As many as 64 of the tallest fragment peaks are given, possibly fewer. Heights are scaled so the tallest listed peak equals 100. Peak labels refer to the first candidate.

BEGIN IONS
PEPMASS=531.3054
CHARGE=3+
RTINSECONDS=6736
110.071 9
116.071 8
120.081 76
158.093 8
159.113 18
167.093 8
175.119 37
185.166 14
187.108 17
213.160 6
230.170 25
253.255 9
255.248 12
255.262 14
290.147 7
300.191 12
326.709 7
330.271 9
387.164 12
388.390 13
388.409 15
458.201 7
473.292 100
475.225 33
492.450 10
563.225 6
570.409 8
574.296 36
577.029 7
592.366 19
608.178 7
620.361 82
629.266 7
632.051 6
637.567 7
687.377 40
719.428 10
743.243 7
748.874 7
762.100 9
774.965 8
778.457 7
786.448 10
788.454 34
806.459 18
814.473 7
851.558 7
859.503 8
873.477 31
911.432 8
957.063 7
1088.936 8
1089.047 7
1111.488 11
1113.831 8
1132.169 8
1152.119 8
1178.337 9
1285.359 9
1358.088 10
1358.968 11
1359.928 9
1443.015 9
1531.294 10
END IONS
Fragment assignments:
y(1): 175.119
y(2): 290.147
y(4): 475.225
y(5): 574.296
y(6): 687.377
y(7): 786.448
y(8): 873.477
b(2): 473.292
b(3): 620.361
b(4): 719.428
b(5): 806.459
y(1)-17: 158.093
y(3)-17: 387.164
y(4)-17: 458.201
b(5)-18: 788.454
a(1): 330.271
a(3): 592.366
int(VS-28): 159.113
int(VL-28): 185.166
int(VS): 187.108
int(VL): 213.160
int(SVL): 300.191
imm. F: 120.081
tag ion: 230.170
Candidate: K(tmt)DFVSVLVANDR
P(correct): 0.90
Runners-up: (tmt)-KDFVSVLVANDR (prob. 0.05)
Molecular formula: C68[13C]4H119N18[15N]O21
Monoisotopic mass: 1590.8932 Da
Mass error: +0.7 ppm
Share of listed intensity explained: 66%
Bond coverage: 9 of 11
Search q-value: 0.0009
Stretches of unproven order: K1-D2, A9-N10

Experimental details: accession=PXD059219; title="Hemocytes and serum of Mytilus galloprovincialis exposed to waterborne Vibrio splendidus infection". The sample derives from Mytilus galloprovincialis. Proteins were proteolysed with trypsin. Spectra were acquired on LTQ Orbitrap Elite.